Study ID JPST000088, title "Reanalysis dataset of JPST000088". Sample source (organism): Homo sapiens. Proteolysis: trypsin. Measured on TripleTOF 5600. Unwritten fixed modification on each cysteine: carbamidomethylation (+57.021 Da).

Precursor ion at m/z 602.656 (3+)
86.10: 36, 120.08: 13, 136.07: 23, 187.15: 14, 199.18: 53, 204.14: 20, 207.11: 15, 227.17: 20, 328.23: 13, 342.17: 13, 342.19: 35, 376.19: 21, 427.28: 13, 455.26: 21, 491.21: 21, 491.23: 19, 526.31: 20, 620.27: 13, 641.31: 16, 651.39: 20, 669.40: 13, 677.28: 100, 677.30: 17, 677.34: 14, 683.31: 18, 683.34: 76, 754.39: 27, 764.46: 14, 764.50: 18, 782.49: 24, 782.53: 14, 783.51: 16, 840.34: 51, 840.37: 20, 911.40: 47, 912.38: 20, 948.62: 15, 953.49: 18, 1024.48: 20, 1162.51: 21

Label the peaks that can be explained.
204.14	y2 +GK
376.19	y4 +GD
491.21	y5 +D
677.28	y7 +GE
840.34	y8 +Y
1024.48	y10 +LA
683.31	y13 2+ +PPF
227.17	b2 +II
782.49	b7
764.46	b7-H2O
948.62	b9-H2O
199.18	a2
86.10	imm. L/I
120.08	imm. F
136.07	imm. Y

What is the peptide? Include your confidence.
IITIPPFLAYGEDGDGK, secure

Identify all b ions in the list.
b2 and b7.

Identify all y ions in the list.
y2, y4, y5, y7, y8, y10 and y13.

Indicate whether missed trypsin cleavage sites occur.
No.

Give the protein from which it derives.
Peptidyl-prolyl cis-trans isomerase FKBP9 (FKBP9, O95302), residues 220 to 236.